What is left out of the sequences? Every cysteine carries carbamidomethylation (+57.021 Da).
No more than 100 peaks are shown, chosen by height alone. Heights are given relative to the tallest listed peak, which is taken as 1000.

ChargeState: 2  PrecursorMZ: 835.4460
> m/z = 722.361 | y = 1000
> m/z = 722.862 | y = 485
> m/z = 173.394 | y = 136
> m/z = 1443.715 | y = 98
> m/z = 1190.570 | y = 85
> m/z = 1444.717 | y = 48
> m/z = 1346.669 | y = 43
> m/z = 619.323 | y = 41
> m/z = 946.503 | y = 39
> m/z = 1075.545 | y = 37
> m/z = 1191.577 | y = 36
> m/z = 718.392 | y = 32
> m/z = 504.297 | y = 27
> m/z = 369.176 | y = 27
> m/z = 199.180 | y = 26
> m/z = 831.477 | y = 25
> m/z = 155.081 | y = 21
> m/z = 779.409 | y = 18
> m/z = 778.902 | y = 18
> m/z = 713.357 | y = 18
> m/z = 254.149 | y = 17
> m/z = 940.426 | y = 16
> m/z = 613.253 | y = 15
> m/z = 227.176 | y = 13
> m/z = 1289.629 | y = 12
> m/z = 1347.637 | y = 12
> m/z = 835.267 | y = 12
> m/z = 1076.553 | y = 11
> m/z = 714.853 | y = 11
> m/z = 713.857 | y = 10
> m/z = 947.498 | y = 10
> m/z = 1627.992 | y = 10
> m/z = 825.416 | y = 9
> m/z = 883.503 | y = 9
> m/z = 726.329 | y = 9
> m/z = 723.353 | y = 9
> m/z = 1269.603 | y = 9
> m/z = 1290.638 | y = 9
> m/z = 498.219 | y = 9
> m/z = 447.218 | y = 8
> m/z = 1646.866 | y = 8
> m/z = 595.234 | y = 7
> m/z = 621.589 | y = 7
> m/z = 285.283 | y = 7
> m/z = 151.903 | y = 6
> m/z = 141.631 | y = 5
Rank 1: LLPGVDQ[Deamidated]DLVDVMVR - almost certain
Chemical formula: C73H124N18O24S; Monoisotopic mass: 1668.8757 Da; Precursor error: +1.1 ppm; Bonds covered: 10 of 14; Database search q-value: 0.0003; From protein: Dihydrolipoyl dehydrogenase (lpdG, A0A0D8FY79); Protein positions: 207-221; Neutral mass: 1668.877 Da; Residues the ladder does not order: G4-V5, V12-R15
Ions assigned: int PG = 155.081; a2 = 199.180; b2 = 227.176; int PGV = 254.149; int PGVD = 369.176; int PGVDQ[Deamidated] = 498.219; y4 = 504.297; y5 = 619.323; y13-18^2 = 713.357; y13-18^2 iso1 = 713.857; y6 = 718.392; y13^2 = 722.361; y13^2 iso1 = 722.862; y14^2 = 778.902; y14^2 iso1 = 779.409; y7 = 831.477; y8 = 946.503; y9 = 1075.545; y9 iso1 = 1076.553; y10 = 1190.570; y10 iso1 = 1191.577; y12 = 1346.669; y13 = 1443.715; y13 iso1 = 1444.717

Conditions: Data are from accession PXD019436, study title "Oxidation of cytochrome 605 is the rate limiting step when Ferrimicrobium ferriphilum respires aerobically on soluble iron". Source species: Ferrimicrobium acidiphilum DSM 19497. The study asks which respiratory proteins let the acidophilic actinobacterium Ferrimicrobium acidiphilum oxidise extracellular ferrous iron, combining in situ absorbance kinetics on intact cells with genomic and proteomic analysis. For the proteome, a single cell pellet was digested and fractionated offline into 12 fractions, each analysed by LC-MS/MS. The sample: run type: fraction series; strain: DSM 19497; material: cells; fraction: basic reverse phase fraction 11. Digestion was done with trypsin. Fragmentation by HCD; spectra measured on Orbitrap Fusion.